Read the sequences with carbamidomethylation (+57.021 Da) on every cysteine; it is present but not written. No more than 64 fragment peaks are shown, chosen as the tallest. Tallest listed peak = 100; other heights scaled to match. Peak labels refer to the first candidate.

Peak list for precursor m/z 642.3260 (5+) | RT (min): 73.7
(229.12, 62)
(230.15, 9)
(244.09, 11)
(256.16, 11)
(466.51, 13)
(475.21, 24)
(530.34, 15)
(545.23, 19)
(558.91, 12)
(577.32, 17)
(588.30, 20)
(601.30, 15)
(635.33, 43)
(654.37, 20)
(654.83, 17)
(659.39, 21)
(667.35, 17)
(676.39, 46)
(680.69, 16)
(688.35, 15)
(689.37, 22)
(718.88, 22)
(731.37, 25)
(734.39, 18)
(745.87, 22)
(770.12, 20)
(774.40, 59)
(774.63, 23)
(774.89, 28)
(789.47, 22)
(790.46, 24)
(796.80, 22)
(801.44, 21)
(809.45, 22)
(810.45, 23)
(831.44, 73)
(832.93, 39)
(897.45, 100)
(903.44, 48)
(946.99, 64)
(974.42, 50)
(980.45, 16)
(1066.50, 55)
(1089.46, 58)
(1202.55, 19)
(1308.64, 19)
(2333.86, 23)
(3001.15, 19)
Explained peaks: [(229.12, "b(2)+"), (530.34, "y(4)+"), (654.83, "y(10)++"), (659.39, "y(5)+"), (718.88, "y(11)++"), (774.40, "y(6)+"), (832.93, "y(13)++"), (897.45, "y(14)++"), (903.44, "y(7)+"), (946.99, "y(15)++"), (1066.50, "y(8)+"), (1202.55, "b(10)+"), (1308.64, "y(10)+")]
Proposed peptide: LDSELRNMQDLVEDLKNKYEDEINKR
Confidence: probable
Chemical formula: C135H223N39O49S
Explained intensity: 39%
Backbone bonds with an ion: 12 of 25
Precursor neutral mass: 3206.594 Da
Order not fixed by the main ion series: L1-D2, S3-D10, D14-L15, N17-K18, I23-R26

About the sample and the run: The origin of the sample is Homo sapiens. Recorded for this sample: material: urine; method: MStern blot, Q Exactive, 75 min gradient, DDA. Enzymatic digestion was performed using trypsin. Spectra were acquired by HCD fragmentation.